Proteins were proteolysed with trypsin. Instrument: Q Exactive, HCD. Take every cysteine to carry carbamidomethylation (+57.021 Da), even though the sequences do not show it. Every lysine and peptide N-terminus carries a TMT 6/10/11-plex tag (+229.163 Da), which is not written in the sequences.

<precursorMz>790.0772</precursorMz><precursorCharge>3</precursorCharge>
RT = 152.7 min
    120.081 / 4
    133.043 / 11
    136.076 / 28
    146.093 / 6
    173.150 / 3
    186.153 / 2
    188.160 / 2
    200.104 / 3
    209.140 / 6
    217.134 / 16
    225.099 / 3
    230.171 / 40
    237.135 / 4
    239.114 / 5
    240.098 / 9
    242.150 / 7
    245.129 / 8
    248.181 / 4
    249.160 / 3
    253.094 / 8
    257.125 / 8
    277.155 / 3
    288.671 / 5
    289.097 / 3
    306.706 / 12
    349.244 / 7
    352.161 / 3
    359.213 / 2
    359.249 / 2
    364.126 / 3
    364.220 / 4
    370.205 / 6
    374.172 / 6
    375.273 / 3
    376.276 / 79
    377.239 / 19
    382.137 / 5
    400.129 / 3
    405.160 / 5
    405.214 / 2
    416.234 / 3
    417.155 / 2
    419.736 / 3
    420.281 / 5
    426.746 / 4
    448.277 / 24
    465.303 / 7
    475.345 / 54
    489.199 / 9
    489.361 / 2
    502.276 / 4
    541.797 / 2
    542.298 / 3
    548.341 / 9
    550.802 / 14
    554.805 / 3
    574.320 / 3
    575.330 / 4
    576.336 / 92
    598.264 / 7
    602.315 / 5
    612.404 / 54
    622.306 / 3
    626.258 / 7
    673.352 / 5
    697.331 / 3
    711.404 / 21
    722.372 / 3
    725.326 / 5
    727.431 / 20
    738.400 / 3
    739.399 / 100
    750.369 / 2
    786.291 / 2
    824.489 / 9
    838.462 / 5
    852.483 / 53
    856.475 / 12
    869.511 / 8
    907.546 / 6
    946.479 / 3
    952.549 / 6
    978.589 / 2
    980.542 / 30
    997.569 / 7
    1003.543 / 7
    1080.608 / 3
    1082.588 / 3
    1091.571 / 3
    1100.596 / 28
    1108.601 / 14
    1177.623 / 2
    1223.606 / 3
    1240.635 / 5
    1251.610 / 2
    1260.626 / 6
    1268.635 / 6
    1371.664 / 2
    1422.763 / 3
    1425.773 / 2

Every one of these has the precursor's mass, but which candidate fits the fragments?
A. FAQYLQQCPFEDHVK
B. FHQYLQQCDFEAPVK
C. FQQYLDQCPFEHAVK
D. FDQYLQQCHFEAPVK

A = FAQYLQQCPFEDHVK.

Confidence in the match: high
Fragment matches:
ion	m/z
y1+	376.276
y2+	475.345
y3+	612.404
y3++	306.706
y4+	727.431
y4++	364.220
y5+	856.475
y6+	1003.543
y6++	502.276
y7+	1100.596
y7++	550.802
y8+	1260.626
b1+	377.239
b2+	448.277
b3+	576.336
b4+	739.399
b5+	852.483
b6+	980.542
b7+	1108.601
b8+	1268.635
y1-NH3+	359.249
y5-H2O+	838.462
y5-H2O++	419.736
y7-H2O+	1082.588
y7-H2O++	541.797
y8-NH3++	622.306
y9-NH3+	1371.664
y10-NH3++	750.369
b4-NH3+	722.372
b7-NH3+	1091.571
b8-NH3+	1251.610
a1+	349.244
a2+	420.281
a3+	548.341
a4+	711.404
a5+	824.489
a6+	952.549
a7+	1080.608
a8+	1240.635
int(AQ)	200.104
int(HV-CO)	209.140
int(PF-CO)	217.134
int(DH-CO)	225.099
int(HV)	237.135
int(LQ)	242.150
int(PF)	245.129
int(YL-CO)	249.160
int(DH)	253.094
int(QQ)	257.125
int(YL)	277.155
int(QC)	289.097
int(DHV)	352.161
int(EDH-H2O)	364.126
int(PFE)	374.172
int(EDH)	382.137
int(CPF)	405.160
int(QYL)	405.214
int(QQC)	417.155
int(PFED)	489.199
int(PFEDH)	626.258
int(PFEDHV)	725.326
imm F	120.081
imm C(cam)	133.043
imm Y	136.076
whole tag	230.171
y7-H2O++ isotope	542.298